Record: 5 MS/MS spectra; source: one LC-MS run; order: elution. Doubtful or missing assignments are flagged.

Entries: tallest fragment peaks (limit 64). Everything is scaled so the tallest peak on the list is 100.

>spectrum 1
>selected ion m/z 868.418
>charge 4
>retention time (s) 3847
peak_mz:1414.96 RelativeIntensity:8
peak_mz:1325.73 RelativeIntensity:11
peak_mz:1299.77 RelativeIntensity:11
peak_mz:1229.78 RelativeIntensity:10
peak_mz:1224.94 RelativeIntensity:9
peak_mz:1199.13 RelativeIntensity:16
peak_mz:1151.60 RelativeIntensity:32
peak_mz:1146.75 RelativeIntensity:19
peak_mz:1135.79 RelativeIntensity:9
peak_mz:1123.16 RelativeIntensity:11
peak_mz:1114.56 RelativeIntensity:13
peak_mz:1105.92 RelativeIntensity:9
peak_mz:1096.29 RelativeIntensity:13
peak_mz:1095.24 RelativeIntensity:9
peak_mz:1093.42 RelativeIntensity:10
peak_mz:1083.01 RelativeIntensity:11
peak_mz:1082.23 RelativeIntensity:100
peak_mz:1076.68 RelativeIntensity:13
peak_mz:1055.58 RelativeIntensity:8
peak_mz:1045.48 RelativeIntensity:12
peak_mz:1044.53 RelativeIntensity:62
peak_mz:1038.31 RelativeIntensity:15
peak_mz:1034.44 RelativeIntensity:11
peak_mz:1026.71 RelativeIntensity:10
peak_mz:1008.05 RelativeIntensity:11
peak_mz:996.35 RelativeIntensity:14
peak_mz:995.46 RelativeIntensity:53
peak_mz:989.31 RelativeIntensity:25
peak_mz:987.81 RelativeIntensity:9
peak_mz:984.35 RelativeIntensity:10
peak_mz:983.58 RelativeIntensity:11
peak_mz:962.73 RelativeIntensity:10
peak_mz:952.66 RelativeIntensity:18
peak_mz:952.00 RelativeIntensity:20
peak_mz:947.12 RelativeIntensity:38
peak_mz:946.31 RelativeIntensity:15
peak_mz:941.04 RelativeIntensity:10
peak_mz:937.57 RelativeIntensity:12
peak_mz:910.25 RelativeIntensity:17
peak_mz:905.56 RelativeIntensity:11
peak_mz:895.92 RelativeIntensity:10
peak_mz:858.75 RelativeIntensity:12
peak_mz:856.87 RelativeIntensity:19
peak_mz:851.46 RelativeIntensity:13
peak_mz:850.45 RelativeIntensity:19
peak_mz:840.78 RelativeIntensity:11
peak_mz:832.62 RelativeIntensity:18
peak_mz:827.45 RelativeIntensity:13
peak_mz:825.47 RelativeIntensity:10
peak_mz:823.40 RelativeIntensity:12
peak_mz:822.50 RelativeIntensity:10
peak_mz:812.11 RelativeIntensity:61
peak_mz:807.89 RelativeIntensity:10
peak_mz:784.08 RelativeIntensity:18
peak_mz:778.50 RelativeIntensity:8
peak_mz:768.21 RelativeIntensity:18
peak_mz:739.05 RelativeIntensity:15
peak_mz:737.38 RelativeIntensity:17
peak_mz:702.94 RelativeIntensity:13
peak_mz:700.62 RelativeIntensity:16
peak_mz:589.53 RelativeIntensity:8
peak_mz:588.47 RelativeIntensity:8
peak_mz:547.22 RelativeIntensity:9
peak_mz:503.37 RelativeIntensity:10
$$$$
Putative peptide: IIIFEQENFQGHSHELSGPC[Carbamidomethyl]PN[Deamidated]LKETGMEK
Conf.: doubtful
Lower-ranked matches: IIIFEQENFQGHSHELSGPC[Carbamidomethyl]PNLKETGMEK picked at isotope +1 (doubtful); IIIFEQEN[Deamidated]FQGHSHELSGPC[Carbamidomethyl]PNLKETGMEK (doubtful)
Fragment ions for the first candidate:
1082.23 → y_28^3 or b_19^2
1044.53 → y_27^3
995.46 → y_26^3
1076.68 → y_19^2
702.94 → y_12^2
1299.77 → y_23^2
1008.05 → y_18^2
905.56 → b_15^2
822.50 → y_7 or y_15-18^2
895.92 → y_16^2
547.22 → y_5-18

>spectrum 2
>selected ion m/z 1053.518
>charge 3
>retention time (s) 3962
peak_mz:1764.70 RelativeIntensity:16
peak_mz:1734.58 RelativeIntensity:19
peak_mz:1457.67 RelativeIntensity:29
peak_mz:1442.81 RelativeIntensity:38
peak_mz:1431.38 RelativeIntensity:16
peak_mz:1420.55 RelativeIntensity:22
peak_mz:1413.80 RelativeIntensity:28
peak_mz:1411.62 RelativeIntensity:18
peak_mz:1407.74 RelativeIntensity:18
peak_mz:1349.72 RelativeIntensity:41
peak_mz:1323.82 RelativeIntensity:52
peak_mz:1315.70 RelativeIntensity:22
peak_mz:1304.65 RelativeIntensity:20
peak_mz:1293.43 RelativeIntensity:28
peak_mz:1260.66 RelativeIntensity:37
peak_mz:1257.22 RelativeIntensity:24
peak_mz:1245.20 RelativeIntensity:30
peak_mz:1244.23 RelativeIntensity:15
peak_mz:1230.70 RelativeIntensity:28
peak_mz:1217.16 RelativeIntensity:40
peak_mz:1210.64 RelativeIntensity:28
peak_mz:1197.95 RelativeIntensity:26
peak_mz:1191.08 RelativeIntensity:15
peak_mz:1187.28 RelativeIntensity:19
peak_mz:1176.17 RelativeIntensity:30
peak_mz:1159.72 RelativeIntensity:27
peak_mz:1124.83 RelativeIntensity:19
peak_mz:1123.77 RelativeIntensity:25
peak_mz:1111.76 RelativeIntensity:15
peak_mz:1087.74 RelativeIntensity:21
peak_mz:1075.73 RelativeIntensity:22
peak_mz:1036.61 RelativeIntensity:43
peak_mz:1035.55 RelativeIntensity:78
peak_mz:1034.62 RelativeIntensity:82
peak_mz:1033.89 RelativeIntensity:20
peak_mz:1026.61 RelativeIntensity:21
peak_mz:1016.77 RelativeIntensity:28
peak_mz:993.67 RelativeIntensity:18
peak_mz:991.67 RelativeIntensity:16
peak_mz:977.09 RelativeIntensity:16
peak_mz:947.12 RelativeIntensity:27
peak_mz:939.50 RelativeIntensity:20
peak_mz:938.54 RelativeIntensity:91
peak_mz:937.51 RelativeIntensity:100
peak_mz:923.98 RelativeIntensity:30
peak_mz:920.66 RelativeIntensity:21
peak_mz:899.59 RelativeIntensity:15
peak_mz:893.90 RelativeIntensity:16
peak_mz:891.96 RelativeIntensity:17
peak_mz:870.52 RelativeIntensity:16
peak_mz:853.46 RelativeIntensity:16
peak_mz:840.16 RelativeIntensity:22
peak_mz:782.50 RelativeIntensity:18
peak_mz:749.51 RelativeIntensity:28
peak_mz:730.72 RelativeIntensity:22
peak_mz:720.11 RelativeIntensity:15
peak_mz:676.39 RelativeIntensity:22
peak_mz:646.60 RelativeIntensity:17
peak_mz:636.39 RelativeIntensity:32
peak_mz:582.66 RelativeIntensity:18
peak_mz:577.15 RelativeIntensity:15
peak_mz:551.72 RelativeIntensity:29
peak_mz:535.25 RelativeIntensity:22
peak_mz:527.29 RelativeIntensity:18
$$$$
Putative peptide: R[Deamidated]YRLPSNVDQSALSC[Carbamidomethyl]SLSADGMLTFSGPK
Conf.: tentative
Lower-ranked matches: RYR[Deamidated]LPSNVDQSALSC[Carbamidomethyl]SLSADGMLTFSGPK (doubtful)
Fragment ions for the first candidate:
937.51 → y_9
1323.82 → y_13
636.39 → y_6
1230.70 → b_10
749.51 → y_7
1210.64 → y_12
947.12 → y_27^3
535.25 → y_5
870.52 → b_7-18
1111.76 → b_20^2

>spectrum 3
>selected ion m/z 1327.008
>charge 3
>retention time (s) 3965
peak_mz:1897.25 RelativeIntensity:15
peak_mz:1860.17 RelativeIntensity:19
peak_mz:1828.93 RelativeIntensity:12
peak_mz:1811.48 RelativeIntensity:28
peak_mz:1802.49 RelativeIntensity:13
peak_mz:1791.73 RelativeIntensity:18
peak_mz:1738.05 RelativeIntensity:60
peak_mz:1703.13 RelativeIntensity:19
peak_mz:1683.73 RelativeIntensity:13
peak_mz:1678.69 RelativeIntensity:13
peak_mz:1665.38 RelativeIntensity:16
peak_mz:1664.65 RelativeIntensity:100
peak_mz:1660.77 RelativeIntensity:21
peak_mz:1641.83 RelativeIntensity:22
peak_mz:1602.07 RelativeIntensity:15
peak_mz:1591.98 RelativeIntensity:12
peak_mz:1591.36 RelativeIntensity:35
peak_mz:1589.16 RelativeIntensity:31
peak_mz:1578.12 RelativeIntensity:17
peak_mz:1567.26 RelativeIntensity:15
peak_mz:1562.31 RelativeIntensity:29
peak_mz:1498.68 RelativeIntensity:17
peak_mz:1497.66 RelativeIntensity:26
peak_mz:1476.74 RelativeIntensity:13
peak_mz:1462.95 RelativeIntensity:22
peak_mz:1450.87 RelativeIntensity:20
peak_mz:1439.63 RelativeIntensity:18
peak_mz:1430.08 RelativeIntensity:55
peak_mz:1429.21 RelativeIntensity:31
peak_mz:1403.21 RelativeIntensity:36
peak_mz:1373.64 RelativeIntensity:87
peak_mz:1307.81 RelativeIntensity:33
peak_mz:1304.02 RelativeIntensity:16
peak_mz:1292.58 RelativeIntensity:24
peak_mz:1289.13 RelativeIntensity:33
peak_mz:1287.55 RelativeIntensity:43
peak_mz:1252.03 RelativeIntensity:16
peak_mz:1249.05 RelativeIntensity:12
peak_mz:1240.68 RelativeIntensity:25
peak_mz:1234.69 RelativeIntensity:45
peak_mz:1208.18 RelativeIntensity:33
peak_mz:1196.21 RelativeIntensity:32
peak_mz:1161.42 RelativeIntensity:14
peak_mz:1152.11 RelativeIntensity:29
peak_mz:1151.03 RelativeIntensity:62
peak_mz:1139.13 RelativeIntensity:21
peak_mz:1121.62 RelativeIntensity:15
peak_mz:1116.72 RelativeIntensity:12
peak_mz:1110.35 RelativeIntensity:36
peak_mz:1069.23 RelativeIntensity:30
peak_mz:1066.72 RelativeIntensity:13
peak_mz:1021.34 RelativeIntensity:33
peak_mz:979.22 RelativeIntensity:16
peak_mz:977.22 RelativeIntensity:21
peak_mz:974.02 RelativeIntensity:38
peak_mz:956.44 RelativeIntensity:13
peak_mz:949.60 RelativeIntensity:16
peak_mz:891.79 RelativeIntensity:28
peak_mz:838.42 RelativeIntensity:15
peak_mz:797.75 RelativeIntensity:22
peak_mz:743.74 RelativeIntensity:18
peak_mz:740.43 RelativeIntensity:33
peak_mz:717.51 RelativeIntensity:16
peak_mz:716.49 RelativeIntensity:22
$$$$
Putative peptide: no confident match

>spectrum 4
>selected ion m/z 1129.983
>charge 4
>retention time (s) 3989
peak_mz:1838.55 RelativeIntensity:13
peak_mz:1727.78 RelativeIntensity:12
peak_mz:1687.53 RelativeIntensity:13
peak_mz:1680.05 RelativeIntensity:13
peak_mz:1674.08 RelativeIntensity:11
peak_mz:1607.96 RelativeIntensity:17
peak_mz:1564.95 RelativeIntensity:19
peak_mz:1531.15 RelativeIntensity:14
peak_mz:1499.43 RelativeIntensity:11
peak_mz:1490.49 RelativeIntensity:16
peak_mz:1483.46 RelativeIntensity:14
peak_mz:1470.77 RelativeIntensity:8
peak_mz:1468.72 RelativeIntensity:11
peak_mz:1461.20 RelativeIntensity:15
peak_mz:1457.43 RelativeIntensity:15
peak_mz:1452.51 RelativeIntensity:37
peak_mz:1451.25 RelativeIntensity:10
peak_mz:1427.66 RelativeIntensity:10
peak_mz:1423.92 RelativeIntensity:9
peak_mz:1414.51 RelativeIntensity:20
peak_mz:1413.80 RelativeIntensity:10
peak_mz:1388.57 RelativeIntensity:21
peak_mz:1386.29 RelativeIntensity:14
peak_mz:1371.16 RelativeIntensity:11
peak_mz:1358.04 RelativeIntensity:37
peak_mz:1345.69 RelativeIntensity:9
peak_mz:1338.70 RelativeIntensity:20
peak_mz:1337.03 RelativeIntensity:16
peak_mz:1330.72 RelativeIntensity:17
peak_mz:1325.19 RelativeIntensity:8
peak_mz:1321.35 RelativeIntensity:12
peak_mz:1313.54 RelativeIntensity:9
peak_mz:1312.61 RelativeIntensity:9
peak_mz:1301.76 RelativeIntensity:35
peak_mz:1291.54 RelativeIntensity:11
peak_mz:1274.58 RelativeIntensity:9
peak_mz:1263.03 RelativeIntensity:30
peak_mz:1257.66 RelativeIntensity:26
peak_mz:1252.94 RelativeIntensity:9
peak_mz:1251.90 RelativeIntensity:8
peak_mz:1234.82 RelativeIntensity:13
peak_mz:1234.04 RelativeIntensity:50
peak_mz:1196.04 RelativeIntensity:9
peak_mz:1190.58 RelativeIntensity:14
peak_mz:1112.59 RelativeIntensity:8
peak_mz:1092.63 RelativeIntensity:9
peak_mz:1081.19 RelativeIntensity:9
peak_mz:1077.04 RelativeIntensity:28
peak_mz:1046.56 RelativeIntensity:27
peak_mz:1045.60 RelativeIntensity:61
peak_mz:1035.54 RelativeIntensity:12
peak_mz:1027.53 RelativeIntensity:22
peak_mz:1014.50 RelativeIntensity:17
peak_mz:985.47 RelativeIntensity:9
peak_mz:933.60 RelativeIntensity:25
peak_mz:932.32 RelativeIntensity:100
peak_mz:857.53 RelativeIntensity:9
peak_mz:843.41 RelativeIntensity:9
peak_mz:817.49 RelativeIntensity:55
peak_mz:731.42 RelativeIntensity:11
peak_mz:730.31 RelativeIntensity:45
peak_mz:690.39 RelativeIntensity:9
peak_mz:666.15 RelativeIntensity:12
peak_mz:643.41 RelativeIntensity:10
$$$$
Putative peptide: SENGDSWKEHFC[Carbamidomethyl]EYTEDELNEILN[Deamidated]GMDEVLDSPEDLEK
Conf.: doubtful
Lower-ranked matches: SEN[Deamidated]GDSWKEHFC[Carbamidomethyl]EYTEDELNEILNGMDEVLDSPEDLEK (doubtful); SENGDSWKEHFC[Carbamidomethyl]EYTEDELN[Deamidated]EILNGMDEVLDSPEDLEK (doubtful)
Fragment ions for the first candidate:
932.32 → y_8
1045.60 → y_9
817.49 → y_7
1234.04 → b_31^3
730.31 → y_6
1046.56 → y_9 M+1
1027.53 → y_9-18
1388.57 → y_12
1564.95 → b_26^2
1687.53 → b_28^2
1727.78 → b_29-18^2
1674.08 → y_28^2
731.42 → y_6 M+1
1291.54 → b_21-18^2
1499.43 → b_25^2
1413.80 → b_23^2
1196.04 → b_30^3
1081.19 → y_19^2

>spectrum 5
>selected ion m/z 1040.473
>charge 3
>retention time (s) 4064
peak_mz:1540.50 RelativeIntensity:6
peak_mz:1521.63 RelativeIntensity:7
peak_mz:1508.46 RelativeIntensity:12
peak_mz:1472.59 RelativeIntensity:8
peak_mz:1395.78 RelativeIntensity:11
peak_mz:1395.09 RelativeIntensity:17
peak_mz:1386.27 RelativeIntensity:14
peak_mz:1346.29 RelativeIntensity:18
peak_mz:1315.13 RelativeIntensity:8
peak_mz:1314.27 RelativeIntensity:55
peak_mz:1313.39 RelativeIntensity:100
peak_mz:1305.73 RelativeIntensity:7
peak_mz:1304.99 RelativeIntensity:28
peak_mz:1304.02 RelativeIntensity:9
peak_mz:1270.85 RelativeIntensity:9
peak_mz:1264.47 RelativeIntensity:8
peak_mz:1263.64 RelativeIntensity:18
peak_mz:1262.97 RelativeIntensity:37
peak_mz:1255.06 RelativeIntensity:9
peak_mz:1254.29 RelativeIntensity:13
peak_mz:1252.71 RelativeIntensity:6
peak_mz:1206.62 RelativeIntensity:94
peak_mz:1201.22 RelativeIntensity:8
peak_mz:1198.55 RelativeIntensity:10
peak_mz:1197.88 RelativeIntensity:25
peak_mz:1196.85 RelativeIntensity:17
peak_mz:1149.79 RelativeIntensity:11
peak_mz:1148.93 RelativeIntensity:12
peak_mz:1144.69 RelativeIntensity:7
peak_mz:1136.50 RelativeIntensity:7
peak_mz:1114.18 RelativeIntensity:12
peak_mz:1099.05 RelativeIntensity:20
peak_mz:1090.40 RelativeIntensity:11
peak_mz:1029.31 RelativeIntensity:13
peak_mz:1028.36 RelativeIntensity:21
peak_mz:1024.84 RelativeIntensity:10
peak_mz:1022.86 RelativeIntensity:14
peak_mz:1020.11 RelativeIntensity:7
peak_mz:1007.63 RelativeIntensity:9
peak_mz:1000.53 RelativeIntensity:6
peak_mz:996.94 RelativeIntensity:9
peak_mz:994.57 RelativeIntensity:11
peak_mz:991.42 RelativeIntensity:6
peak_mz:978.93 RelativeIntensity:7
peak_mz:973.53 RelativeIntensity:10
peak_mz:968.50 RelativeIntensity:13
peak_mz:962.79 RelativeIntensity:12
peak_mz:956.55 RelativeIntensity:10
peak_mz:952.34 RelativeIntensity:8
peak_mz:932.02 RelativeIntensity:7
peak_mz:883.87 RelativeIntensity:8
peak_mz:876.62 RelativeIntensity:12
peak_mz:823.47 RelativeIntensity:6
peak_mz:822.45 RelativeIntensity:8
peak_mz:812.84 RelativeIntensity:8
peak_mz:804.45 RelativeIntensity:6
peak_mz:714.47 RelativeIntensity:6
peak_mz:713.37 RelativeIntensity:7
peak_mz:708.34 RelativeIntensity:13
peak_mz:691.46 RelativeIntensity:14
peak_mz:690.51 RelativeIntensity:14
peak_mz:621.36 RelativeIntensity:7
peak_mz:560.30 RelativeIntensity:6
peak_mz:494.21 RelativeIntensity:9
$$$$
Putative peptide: DTNYTLN[Deamidated]TDSLDWALYDHLMDFLADR
Conf.: doubtful
Fragment ions:
1313.39 → y_22^2
1206.62 → y_20^2
1262.97 → y_21^2
1395.09 → y_23^2
1386.27 → y_23-18^2
968.50 → y_24^3
708.34 → b_6
1254.29 → y_21-18^2
1148.93 → y_19^2
1395.78 → y_11
494.21 → b_4
883.87 → y_14^2
621.36 → y_5
932.02 → y_15-18^2
1540.50 → b_13

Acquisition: The biological source of the sample is Rattus norvegicus. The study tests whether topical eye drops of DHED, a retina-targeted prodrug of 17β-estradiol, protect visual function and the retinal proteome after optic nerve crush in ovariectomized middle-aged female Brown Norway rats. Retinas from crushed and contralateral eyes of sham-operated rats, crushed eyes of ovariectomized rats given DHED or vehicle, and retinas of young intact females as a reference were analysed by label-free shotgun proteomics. Experimental condition: strain: Brown Norway; material: retina. The sample was digested using trypsin. Acquired on LTQ Orbitrap Velos. Fragments were measured at unit resolution, so match them within 0.5 m/z.